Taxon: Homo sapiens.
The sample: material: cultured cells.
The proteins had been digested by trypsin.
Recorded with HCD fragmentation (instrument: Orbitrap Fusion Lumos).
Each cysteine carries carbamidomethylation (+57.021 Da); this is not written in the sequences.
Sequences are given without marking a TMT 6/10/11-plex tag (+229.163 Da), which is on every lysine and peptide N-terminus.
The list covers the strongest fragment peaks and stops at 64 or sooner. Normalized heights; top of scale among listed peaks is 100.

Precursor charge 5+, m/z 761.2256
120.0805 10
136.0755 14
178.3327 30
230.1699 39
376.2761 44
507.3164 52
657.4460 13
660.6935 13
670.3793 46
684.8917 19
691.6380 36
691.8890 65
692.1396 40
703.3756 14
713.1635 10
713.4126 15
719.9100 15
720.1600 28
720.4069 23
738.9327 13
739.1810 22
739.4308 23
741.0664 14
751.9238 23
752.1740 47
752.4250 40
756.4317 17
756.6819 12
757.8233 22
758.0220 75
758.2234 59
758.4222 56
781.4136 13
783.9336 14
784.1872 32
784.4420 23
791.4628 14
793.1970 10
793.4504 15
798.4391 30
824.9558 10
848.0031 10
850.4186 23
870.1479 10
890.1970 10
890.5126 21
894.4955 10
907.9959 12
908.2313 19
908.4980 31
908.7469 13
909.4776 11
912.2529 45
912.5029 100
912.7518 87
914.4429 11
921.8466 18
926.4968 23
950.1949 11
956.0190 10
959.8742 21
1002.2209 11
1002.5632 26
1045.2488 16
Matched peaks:
758.02	precursor-NH3^5 M+1
758.22	precursor-NH3^5 M+2
758.42	precursor-NH3^5 M+3
507.32	y(2)
670.38	y(3)
376.28	y(1)
230.17	tag ion
798.44	y(4)
1002.56	b(19)^3 M+1
926.50	y(5)
850.42	b(5)
757.82	precursor-NH3^5
921.85	b(17)^3
791.46	y(9)^2
741.07	b(14)^3
136.08	immonium Y
703.38	b(13)^3
781.41	y(4)-NH3
909.48	y(5)-NH3
1002.22	b(19)^3
848.00	y(10)^2
120.08	immonium F
Call: FQESEERPKLFEELGKQIQQYMK (0.90)
Matched intensity: 38% | Bonds covered: 9 of 22 | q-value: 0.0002 | Protein: Heat shock 70 kDa protein 4 (HSPA4, P34932) | Taxon: Homo sapiens | Order not shown by the fragments: F1-E5, E6-E13, G15-Q17